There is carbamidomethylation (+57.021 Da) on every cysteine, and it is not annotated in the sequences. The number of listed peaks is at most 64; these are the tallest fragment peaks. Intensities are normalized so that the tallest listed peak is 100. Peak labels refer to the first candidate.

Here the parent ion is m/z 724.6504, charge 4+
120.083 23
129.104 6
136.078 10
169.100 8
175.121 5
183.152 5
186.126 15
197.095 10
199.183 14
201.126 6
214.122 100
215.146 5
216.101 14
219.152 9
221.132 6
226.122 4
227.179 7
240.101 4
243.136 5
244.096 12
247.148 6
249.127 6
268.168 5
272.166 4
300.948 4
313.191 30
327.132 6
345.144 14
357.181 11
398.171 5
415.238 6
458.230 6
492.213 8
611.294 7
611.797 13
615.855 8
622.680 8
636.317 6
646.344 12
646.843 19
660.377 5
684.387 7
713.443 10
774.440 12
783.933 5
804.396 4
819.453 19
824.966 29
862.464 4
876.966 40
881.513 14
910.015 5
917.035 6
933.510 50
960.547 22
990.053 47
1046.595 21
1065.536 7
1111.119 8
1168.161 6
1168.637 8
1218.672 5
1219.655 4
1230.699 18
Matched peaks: 175.121 y1, 713.443 y6, 1230.699 y10, 615.855 y10++, 684.387 y11++, 783.933 y13++, 819.453 y14++, 876.966 y15++, 933.510 y16++, 622.680 y16+++, 990.053 y17++, 660.377 y17+++, 1046.595 y18++, 1111.119 y19++, 1218.672 y21++, 214.122 b2, 313.191 b3, 804.396 b7, 197.095 b2-NH3, 186.126 a2, 199.183 internal LL-CO, 216.101 internal TN, 219.152 internal VF-CO, 221.132 internal FT-CO, 227.179 internal LL, 243.136 internal EL, 244.096 internal NE, 247.148 internal VF, 249.127 internal FT, 327.132 internal TNE-H2O, 345.144 internal TNE, 357.181 internal NEL, 458.230 internal TNEL, 492.213 internal FTNE, 120.083 immonium F, 136.078 immonium Y
Peptide call: VNVFTNELLLDAQAHPEKYPNLTIR
Confidence in the match: confident, 99%
Other contenders: nothing close
Modifications: none; Molecular formula: C131H207N35O39; Intensity explained: 71%; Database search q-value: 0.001

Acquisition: Conditions of this sample: material: bacterial cells; medium: meat simulation medium; time: exponential growth phase. Proteins were cut into peptides with trypsin. Instrument = Q Exactive HF-X; fragmentation = HCD.